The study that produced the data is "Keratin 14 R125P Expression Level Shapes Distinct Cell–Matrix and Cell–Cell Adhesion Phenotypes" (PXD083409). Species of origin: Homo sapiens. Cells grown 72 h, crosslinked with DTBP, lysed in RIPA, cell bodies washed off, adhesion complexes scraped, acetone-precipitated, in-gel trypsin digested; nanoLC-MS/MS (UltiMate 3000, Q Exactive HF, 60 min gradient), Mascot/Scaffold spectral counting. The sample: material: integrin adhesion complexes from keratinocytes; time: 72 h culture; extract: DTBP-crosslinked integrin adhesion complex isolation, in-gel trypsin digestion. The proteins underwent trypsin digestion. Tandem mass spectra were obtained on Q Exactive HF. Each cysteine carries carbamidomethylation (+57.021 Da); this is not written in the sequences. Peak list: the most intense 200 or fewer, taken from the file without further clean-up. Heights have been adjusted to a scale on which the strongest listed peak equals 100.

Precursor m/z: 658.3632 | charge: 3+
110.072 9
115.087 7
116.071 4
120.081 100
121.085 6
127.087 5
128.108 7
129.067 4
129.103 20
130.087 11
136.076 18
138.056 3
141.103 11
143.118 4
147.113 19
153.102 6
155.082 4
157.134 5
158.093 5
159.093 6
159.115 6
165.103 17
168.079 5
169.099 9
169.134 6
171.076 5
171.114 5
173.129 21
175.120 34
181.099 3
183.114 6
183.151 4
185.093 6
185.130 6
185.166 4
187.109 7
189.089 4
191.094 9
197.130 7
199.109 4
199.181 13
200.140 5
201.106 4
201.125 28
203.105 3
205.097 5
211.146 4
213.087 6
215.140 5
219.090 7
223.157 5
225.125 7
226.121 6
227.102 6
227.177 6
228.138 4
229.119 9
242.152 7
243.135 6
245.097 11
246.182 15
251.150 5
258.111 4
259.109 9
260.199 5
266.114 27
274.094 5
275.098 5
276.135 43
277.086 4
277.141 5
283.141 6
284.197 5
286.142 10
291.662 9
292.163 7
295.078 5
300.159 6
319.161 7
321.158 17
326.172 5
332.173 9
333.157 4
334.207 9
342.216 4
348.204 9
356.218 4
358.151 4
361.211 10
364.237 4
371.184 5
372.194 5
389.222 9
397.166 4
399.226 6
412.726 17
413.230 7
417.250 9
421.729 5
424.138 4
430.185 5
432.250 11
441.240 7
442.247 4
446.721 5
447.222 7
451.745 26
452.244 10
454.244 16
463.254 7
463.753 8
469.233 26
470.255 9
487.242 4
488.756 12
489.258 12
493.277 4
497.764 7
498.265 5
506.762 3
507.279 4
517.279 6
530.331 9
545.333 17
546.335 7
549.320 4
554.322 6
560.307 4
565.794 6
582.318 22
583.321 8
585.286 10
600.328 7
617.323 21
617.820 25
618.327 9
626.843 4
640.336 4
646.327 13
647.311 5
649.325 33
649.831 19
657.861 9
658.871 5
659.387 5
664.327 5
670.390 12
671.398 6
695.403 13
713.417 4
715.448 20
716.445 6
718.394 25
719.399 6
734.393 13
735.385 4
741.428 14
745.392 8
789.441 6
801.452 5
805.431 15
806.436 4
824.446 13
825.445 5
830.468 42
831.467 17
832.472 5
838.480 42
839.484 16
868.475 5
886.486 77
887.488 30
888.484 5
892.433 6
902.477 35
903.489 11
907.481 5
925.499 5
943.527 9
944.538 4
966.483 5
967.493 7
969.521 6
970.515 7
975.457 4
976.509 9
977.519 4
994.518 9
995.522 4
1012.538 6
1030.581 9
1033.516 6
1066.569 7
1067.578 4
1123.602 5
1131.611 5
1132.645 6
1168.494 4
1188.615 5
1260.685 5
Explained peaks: none made
Possible sequences: unassigned
Neutral mass: 1972.068 Da